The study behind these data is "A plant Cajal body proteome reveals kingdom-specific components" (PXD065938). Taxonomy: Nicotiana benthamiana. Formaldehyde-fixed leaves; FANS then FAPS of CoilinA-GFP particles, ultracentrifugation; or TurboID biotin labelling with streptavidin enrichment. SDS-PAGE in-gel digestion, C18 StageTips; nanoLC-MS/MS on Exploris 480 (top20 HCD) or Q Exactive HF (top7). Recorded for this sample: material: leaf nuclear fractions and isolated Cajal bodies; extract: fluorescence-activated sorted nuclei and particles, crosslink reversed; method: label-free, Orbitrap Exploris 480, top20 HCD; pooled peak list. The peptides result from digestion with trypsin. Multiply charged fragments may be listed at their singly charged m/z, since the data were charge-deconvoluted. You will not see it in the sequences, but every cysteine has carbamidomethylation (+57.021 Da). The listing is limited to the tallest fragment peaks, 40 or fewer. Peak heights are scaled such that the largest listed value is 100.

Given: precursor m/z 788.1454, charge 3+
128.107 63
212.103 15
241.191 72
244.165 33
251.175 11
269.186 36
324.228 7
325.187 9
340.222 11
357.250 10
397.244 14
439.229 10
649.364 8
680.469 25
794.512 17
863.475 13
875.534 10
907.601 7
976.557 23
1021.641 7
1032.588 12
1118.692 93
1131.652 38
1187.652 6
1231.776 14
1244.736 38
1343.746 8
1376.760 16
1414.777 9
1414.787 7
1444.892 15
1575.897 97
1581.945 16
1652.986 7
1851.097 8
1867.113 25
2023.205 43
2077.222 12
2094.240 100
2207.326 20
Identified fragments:
y2 +PK	244.165
y3 +L	357.250
y6 +PIL	680.469
y7 +N	794.512
y8 +I	907.601
y9 +N	1021.641
y10 +P	1118.692
y11 +L	1231.776
y14 +GGV	1444.892
y15 +H	1581.945
y16 +A	1652.986
y18 +TI	1867.113
y20 +GV	2023.205
y21 +A	2094.240
y22 +L	2207.326
b2 +[+42.0106]-LL	269.186
b3 +A	340.222
b4 +G	397.244
b11	1032.588
b12 +V	1131.652
b13 +L	1244.736
y21-NH3	2077.222
b2-H2O	251.175
a1	128.107
a2	241.191
PN internal	212.103
PIL internal	324.228
LPN internal	325.187
PNIN internal	439.229
PNINPI internal	649.364
Proposed peptides:
* [+42.0106]-LLAGVTIAHGGVLPNINPILLPK (0.80)
* anything else (0.20)
Measured neutral mass: 2361.414 Da